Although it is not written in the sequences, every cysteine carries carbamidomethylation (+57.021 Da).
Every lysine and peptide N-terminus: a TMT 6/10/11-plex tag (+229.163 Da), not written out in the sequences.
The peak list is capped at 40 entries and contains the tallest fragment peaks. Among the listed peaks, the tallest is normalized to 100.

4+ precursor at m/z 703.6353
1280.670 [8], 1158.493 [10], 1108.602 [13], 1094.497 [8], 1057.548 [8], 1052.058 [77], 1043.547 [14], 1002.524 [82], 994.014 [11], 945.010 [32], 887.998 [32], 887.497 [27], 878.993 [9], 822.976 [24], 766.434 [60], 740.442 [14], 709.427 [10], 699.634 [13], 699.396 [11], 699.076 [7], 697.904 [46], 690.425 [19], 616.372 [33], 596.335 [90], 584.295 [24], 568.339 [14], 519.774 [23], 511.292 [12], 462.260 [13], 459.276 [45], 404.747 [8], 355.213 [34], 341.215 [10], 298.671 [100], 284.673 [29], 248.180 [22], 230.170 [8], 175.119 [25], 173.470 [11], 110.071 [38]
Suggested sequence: TAGHIVDDEIHYHVVRPLQAGVR
Confidence: almost certain, 99%
PTMs: only the fixed ones
Chemical formula: C122[13C]4H200N37[15N]O35
Monoisotopic mass: 2810.5143 Da
Error: -0.8 ppm
Share of listed intensity explained: 84%
Cleavages seen: 12 of 22
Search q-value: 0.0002
From protein: Peptidase C14 caspase domain-containing protein (CTHT_0074520, G0SI51)
Protein's organism: Chaetomium thermophilum
Order not shown by the fragments: T1-G3, H13-R16, P17-V22
Peaks accounted for: 110.071 [immonium H]; 175.119 [y1+]; 230.170 [tag ion]; 298.671 [b4++]; 355.213 [b5++]; 404.747 [b6++]; 459.276 [b3+]; 462.260 [b7++]; 511.292 [y13+++]; 519.774 [b8++]; 568.339 [a4+]; 584.295 [b9++]; 596.335 [b4+]; 616.372 [y11++]; 697.904 [y12++]; 740.442 [y7+]; 766.434 [y13++]; 822.976 [y14++]; 887.497 [y15++]; 887.998 [y15++ 13C]; 945.010 [y16++]; 994.014 [y17-NH3++]; 1002.524 [y17++]; 1043.547 [y18-NH3++]; 1052.058 [y18++]; 1108.602 [y19++]; 1280.670 [b10+]

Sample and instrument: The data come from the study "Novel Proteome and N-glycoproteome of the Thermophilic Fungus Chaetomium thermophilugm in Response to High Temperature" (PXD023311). Species sampled: Thermochaetoides thermophila. Sample details: strain: CGMCC 3.17990; material: mycelium; medium: CCM medium; time: 3 days growth; temperature: 30, 50 and 55 °C mixed in one TMT set; fraction: 15. Proteins were digested with trypsin. Instrument: Q Exactive Plus (fragmentation by HCD).